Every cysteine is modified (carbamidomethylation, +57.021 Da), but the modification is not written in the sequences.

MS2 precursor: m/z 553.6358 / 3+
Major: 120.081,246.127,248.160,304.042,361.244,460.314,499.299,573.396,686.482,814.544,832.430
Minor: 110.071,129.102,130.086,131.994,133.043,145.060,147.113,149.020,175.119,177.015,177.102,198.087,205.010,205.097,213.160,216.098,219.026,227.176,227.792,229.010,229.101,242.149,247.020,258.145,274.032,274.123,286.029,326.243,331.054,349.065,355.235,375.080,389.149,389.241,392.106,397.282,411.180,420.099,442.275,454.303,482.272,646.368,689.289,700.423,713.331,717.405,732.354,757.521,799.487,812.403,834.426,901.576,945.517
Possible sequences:
1. FGQYAGHVVPTILEK, probability 0.90
Mods: none; Chemical formula: C78H119N19O21; Precursor mass error: +1.7 ppm; Matched intensity: 20%; Backbone bonds with an ion: 5 of 14; Protein match: Cytoskeleton-associated protein 5 (Ckap5, A2AGT5); Residues: 355-369; Organism: Mus musculus; Observed mass: 1657.886 Da
Annotation:
147.113 → y1
389.241 → y3
700.423 → y6
799.487 → y7
205.097 → b2
129.102 → y1-H2O
130.086 → y1-NH3
258.145 → y2-H2O
177.102 → a2
110.071 → Imm-H
120.081 → Imm-F

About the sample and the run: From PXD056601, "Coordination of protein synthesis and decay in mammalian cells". The sample material stems from Mus musculus. The peptides result from digestion with trypsin. Fragmentation: HCD; instrument: Orbitrap Exploris 480.